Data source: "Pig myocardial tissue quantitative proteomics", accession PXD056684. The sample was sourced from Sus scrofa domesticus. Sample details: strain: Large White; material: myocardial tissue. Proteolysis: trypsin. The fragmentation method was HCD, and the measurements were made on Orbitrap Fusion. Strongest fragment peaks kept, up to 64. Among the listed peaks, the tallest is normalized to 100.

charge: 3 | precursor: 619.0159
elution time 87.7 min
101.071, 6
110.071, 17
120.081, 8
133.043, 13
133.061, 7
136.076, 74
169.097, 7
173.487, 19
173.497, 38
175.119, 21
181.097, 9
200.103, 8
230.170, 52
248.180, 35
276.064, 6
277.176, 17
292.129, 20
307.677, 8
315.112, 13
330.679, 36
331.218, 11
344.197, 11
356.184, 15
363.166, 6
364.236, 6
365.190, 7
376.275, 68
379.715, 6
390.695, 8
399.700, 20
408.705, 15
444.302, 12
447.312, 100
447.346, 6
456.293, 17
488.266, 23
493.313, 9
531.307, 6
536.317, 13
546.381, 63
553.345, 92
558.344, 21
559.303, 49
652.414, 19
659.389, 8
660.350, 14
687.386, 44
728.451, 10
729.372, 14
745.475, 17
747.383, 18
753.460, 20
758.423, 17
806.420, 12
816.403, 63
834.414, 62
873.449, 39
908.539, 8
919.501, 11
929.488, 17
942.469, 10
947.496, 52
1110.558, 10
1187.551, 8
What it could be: {"[+229.1629]-GSNATSSLYQAVAK[+229.1629]": "confident, 99%"}
Modified residues: a TMT 6/10/11-plex tag on the N-terminus and a TMT 6/10/11-plex tag on K14
Mass error: +0.3 ppm
Cleavages seen: 10 of 13
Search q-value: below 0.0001
Observed mass: 1854.026 Da
Peak assignments:
101.07	Q immonium
136.08	Y immonium
200.10	int(QA)
230.17	cleaved tag
292.13	int(YQ)
363.17	int(YQA)
376.28	y1
447.31	y2
488.27	b3
531.31	a4
546.38	y3
559.30	b4
660.35	b5
728.45	y5-NH3
729.37	b6-H2O
745.48	y5
747.38	b6
806.42	a7
816.40	b7-H2O
834.41	b7
908.54	y6
919.50	a8
929.49	b8-H2O
947.50	b8
1110.56	b9
Looks chimeric with: [+229.1629]-TLNEADC[+57.0215]ATVPPAIR, 3+, precursor 619.66. Ions: y1 175.12, b2 444.30, y4 456.29, y5 553.35, b3 558.34, y6 652.41, b4 687.39, y7 753.46, b5 758.42, b6 873.45